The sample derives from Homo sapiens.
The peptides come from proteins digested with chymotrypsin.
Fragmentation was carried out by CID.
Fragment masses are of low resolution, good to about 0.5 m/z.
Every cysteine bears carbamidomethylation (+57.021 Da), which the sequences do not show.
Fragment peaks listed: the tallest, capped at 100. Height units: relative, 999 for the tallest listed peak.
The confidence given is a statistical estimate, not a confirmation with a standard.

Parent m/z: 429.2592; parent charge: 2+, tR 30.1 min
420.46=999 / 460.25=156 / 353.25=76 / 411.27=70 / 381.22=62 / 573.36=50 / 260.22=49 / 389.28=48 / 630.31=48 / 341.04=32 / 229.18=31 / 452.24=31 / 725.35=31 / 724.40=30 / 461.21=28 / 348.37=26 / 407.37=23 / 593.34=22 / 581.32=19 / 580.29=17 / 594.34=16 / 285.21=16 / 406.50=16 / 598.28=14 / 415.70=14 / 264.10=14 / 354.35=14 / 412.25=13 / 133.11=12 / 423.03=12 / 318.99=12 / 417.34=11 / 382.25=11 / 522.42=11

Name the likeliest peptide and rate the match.
QGVIAELK (0.99)

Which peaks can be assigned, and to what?
y2 = 260.22 | b4-NH3 = 381.22 | b4-NH3 isotope = 382.25 | y3 = 389.28 | precursor-H2O^2+ = 420.46 | b5-NH3 = 452.24 | y4 = 460.25 | y4 isotope = 461.21 | y5 = 573.36 | b6 = 598.28

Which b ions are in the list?
b6.